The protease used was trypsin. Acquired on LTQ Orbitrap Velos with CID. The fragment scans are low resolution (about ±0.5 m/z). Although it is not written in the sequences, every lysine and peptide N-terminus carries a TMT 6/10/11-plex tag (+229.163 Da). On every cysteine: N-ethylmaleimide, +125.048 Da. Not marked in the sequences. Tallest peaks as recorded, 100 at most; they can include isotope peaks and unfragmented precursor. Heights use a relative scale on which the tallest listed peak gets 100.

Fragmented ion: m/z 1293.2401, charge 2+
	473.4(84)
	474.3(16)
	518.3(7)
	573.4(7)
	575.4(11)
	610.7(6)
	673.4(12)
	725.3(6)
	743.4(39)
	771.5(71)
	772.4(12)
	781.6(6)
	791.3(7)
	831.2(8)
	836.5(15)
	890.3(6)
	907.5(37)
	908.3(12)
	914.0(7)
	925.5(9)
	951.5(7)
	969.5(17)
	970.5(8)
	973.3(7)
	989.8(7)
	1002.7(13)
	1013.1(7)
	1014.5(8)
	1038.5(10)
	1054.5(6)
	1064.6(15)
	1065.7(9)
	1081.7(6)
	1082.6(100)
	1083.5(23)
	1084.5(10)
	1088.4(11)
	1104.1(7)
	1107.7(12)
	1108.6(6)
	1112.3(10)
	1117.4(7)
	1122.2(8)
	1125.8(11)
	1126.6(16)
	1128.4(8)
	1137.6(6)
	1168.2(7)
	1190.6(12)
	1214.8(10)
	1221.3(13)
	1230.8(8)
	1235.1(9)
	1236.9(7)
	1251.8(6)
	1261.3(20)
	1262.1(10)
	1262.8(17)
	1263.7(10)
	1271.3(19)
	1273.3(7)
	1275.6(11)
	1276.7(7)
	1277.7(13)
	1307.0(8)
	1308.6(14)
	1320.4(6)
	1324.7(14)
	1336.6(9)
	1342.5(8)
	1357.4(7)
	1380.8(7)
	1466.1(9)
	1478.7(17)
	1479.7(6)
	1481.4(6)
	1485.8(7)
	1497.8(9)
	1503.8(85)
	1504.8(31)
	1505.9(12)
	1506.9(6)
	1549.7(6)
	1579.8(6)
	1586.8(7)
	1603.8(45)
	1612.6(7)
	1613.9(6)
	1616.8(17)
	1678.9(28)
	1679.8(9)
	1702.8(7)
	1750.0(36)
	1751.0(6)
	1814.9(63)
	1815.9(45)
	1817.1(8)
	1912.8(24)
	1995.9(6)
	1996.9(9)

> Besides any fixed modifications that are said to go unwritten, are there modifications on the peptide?
The answer is no.

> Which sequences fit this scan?
1) NSSGPVPTLPEGITVAYTVPK (0.99)

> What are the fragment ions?
1082.6 b9; 1503.8 y12; 473.4 y2; 771.5 b6; 1814.9 y15; 1815.9 y15 isotope; 743.4 a6 or y12-H2O 2+; 907.5 y6; 1750.0 b16; 1504.8 y12 isotope; 1678.9 b15; 1083.5 b9 isotope; 969.5 b8; 1616.8 y13; 1478.7 b13; 474.3 y2 isotope; 836.5 y5; 1064.6 b9-H2O; 1308.6 b11; 1277.7 y10; 908.3 y6 isotope; 1107.7 y8; 673.4 y4; 772.4 b6 isotope; 575.4 b4; 1065.7 b9-H2O isotope; 1679.8 b15 isotope; 970.5 b8 isotope; 951.5 b8-H2O; 518.3 b3; 1485.8 y12-H2O; 1054.5 a9; 1751.0 b16 isotope; 1579.8 b14; 1108.6 y8 isotope; 1479.7 b13 isotope; 1995.9 b18-H2O

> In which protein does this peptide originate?
Ubiquitin-like modifier-activating enzyme 5 (Uba5, Q8VE47), residues 355 to 375.

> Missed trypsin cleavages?
Zero.

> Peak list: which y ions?
y2, y4, y5, y6, y8, y10, y12, y13 and y15.

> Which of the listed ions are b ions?
b3, b4, b6, b8, b9, b11, b13, b14, b15 and b16.